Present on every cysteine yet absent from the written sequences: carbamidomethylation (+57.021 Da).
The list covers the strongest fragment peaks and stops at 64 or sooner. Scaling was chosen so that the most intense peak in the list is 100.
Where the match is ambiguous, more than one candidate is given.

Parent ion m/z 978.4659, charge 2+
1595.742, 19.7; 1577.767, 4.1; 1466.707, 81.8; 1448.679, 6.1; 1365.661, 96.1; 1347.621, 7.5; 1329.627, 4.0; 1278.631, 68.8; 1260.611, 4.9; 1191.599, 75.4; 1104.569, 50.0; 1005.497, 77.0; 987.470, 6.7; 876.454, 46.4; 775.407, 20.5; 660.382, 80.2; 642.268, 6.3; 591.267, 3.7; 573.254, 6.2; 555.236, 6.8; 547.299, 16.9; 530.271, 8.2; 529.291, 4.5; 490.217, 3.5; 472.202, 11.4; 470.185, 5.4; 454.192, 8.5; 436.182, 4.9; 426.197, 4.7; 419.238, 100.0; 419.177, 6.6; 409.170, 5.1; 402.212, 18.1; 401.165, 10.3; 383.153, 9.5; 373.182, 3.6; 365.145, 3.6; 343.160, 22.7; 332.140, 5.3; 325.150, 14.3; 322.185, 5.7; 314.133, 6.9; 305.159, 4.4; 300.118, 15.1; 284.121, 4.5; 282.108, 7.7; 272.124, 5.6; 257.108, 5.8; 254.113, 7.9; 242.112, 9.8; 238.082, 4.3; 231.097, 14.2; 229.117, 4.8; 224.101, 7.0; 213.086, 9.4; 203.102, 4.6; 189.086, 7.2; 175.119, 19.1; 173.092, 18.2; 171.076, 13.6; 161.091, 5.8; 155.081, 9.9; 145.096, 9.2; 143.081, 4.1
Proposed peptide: ATSTETSSSVETDLQPFR
Probability: 99%
Lower-ranked matches: none close
Mods: none | Calculated monoisotopic mass: 1954.9120 Da | Intensity explained: 83% | Bond coverage: 15 of 17 | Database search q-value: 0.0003 | Neutral mass: 1954.917 Da | Order not shown by the fragments: A1-T2, S3-T4
Peak identities: y1 = 175.119; y2 = 322.185; y3 = 419.238; y4 = 547.299; y5 = 660.382; y6 = 775.407; y7 = 876.454; y8 = 1005.497; y9 = 1104.569; y10 = 1191.599; y11 = 1278.631; y12 = 1365.661; y13 = 1466.707; y14 = 1595.742; b2 = 173.092; b5 = 490.217; b6 = 591.267; y2-NH3 = 305.159; y3-NH3 = 402.212; y4-NH3 = 530.271; y11-H2O = 1260.611; b2-H2O = 155.081; b3-H2O = 242.112; b4-H2O = 343.160; b5-H2O = 472.202; b6-H2O = 573.254; a2 = 145.096; int. TS-CO = 161.091; int. TS-H2O = 171.076; int. TS = 189.086; int. TE-CO = 203.102; int. TE-H2O = 213.086; int. VE = 229.117; int. TE = 231.097; int. TSTE = 419.177

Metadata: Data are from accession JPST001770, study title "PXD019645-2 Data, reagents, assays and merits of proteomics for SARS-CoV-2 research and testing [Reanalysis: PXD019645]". The protease used was trypsin. The instrument was Orbitrap Fusion Lumos.